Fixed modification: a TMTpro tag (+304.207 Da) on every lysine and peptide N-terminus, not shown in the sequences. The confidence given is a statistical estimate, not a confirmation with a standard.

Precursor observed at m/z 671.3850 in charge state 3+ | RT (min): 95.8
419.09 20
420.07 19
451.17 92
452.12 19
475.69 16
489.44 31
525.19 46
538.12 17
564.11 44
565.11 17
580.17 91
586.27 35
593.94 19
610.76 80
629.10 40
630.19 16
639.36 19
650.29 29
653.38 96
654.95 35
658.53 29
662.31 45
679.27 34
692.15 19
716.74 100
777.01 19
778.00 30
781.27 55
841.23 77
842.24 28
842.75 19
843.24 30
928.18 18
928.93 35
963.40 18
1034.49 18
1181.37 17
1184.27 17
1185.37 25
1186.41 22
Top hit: NPLPN(deam)HAGNLVEK
P(correct): 60%
Lower-ranked matches: N(deam)PLPNHAGNLVEK - 35%
These differ only in where the modification sits.
Observed mass: 2011.133 Da
Fragment ions for the first candidate: b1 at 419.09 | y1 at 451.17 | y1 M+1 at 452.12 | b6^2 at 489.44 | b7^2 at 525.19 | y2 at 580.17 | y8^2 at 586.27 | b9^2 at 610.76 | b3 at 629.10 | b3 M+1 at 630.19 | y3 at 679.27 | y10^2 at 692.15 | b11^2 at 716.74 | b12^2 at 781.27 | b5 at 841.23 | b5 M+1 at 842.24 | y6 at 963.40 | y7 at 1034.49

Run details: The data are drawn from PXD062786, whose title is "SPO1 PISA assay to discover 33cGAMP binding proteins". The specimen is from Bacillus phage SPO1. Infected lysate plus ligand (200 µM) heated 48–58 °C; soluble fraction reduced, alkylated, precipitated, trypsin/LysC digested, TMTpro 16-plex labelled, pooled, high-pH fractionated (6); Orbitrap Eclipse with FAIMS, 180-min nanoLC, SPS-MS3 quantification. Digestion of the proteins employed trypsin. Instrument: Orbitrap Eclipse (fragmentation by CID). Fragment masses are of low resolution, good to about 0.5 m/z.